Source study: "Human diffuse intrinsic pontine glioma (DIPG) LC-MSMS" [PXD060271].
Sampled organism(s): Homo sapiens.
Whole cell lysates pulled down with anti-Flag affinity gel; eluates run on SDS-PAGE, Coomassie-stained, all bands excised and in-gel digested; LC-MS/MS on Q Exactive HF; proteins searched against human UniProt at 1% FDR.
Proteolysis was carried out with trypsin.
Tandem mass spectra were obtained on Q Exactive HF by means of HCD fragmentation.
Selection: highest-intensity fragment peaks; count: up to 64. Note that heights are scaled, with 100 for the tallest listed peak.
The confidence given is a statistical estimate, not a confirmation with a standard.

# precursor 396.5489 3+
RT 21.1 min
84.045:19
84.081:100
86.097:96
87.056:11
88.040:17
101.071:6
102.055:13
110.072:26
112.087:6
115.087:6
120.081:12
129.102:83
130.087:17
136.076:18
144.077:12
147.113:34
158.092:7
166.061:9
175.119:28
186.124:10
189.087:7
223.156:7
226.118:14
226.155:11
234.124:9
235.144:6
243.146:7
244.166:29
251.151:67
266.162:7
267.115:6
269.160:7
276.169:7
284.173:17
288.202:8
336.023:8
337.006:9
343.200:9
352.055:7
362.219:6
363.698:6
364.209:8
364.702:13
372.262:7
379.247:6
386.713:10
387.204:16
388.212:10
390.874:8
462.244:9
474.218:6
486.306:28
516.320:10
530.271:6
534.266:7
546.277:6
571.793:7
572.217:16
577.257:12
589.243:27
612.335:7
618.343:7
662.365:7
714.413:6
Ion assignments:
* 147.113 = y1 +K
* 244.166 = y2 +P
* 372.262 = y3 +K
* 486.306 = y4 +N
* 714.413 = y6 +DI
* 530.271 = y9^2 +DTE
* 474.218 = b4
* 589.243 = b5 +D
* 129.102 = y1-H2O
* 130.087 = y1-NH3
* 226.155 = y2-H2O
* 235.144 = y4-NH3^2
* 226.118 = b2-H2O
* 572.217 = b5-NH3
* 390.874 = precursor-NH3^3
* 84.045 = imm. E-H2O
* 84.081 = imm. K-NH3
* 86.097 = imm. L/I
* 87.056 = imm. N
* 88.040 = imm. D
* 102.055 = imm. E
Call: KDTEDINKPK
How sure: high
Not ruled out: none found
Mods: none
Molecular formula: C50H86N14O19
Calculated monoisotopic mass: 1186.6194 Da
Mass error: +4.6 ppm
Matched intensity: 54%
Backbone bonds with an ion: 7 of 9
Organism: Homo sapiens
Measured neutral mass: 1186.625 Da
Stretches of unproven order: D2-E4